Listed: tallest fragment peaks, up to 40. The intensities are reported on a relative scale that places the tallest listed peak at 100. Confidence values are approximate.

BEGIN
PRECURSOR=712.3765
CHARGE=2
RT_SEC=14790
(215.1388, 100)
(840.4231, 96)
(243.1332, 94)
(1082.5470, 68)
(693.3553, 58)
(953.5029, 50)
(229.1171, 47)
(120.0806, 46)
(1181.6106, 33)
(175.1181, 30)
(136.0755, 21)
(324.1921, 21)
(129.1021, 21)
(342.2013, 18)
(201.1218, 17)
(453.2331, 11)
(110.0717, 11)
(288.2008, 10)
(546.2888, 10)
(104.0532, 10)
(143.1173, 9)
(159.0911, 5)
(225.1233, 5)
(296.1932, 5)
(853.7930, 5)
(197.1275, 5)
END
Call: ELVELFFEEIR, 99%
Modified residues: none
Elemental formula: C67H102N14O20
Monoisotopic mass: 1422.7395 Da
Matched intensity: 89%
Cleavages seen: 8 of 10
Source protein: Integration host factor subunit alpha (ihfA, P0A126)
Residues: 26-36
Species: Pseudomonas putida
Observed mass: 1422.738 Da
Order not fixed by the main ion series: E1-L2
Ions assigned:
F immonium	120.0806
y1	175.1181
int. VE-CO	201.1218
a2	215.1388
b2-H2O	225.1233
int. VE	229.1171
b2	243.1332
y2	288.2008
b3-H2O	324.1921
b3	342.2013
b4-H2O	453.2331
y4	546.2888
y5	693.3553
y6	840.4231
y7	953.5029
y8	1082.5470
y9	1181.6106

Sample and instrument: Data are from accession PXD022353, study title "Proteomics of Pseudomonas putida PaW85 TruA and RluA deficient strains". The material is from Pseudomonas putida KT2440. Recorded for this sample: strain: PaW85 (KT2440 isogenic); material: whole cells; genotype: wild type; medium: M9 glucose + casamino acids; time: mid-log phase. The proteins had been digested by trypsin. Mass spectrometer used: LTQ Orbitrap XL.